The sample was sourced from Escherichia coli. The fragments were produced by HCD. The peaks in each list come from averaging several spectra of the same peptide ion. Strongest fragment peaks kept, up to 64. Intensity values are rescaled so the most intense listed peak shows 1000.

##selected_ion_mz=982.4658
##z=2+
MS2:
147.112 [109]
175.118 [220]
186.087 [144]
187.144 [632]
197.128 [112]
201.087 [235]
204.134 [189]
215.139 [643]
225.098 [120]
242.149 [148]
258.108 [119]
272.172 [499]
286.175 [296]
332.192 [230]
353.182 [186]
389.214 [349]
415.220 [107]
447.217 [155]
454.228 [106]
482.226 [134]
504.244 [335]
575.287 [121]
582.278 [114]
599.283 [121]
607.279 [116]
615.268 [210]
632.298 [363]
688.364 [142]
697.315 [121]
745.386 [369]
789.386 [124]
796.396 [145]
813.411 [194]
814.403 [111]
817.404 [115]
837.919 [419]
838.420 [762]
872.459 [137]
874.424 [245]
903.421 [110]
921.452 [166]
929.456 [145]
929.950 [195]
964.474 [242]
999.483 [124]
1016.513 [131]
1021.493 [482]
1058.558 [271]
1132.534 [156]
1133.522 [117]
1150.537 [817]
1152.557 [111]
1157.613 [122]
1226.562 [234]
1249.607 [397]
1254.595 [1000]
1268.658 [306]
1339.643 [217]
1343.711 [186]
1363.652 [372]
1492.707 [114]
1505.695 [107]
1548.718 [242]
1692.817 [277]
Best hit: TLAEGQN[+0.9840]VEFEIQDGQKG
Assignment confidence: 98%
Backbone bonds with an ion: 14 of 17
Matched peaks:
m/z 1150.537: y10
m/z 215.139: b2
m/z 187.144: a2
m/z 1021.493: y9
m/z 1249.607: y11
m/z 745.386: y7
m/z 632.298: y6
m/z 389.214: y4
m/z 504.244: y5
m/z 286.175: b3
m/z 874.424: y8
m/z 201.087: internal AE
m/z 332.192: y3
m/z 615.268: y6-NH3
m/z 204.134: y2
m/z 1132.534: y10-H2O
m/z 242.149: internal IQ
m/z 796.396: b8-H2O
m/z 186.087: internal GQ
m/z 697.315: b7-H2O
m/z 258.108: internal AEG
m/z 1133.522: y10-NH3
m/z 1492.707: y13
m/z 197.128: b2-H2O
m/z 814.403: b8
m/z 415.220: b4
m/z 454.228: b5-H2O